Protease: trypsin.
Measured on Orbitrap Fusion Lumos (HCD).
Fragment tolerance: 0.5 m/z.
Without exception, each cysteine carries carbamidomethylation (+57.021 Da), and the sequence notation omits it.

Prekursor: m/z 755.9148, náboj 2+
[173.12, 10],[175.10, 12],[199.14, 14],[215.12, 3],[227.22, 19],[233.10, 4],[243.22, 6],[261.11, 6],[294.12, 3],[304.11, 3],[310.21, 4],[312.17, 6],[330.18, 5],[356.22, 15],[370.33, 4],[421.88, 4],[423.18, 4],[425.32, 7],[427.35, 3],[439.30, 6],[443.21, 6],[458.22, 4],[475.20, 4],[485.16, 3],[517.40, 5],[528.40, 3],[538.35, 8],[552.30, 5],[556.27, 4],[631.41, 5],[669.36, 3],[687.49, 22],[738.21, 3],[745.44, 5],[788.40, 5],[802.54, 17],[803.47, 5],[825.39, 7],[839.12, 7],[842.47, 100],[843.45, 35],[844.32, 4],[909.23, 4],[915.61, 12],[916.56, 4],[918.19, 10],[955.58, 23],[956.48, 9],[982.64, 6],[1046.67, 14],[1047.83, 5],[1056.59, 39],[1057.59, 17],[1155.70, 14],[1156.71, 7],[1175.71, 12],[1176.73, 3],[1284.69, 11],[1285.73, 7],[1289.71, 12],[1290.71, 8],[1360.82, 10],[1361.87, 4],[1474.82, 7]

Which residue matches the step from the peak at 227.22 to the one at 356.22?
Gap 129.00: glutamate (E), residue mass 129.04.

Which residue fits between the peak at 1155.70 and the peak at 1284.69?
They sit 128.99 apart, and that matches glutamate (E) (residue mass 129.04).

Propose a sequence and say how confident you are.
LLEVTLPNGVANDR
Match probability: 99%

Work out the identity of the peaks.
- 175.10: y1
- 199.14: a2
- 227.22: b2
- 356.22: b3
- 421.88: y8 2+
- 427.35: a4
- 458.22: y4-NH3
- 475.20: y4
- 528.40: a5
- 538.35: b5-H2O
- 631.41: y6
- 669.36: b6
- 745.44: y7
- 825.39: y8-NH3
- 842.47: y8
- 843.45: y8 M+1
- 955.58: y9
- 956.48: y9 M+1
- 1056.59: y10
- 1057.59: y10 M+1
- 1155.70: y11
- 1156.71: y11 M+1
- 1284.69: y12
- 1285.73: y12 M+1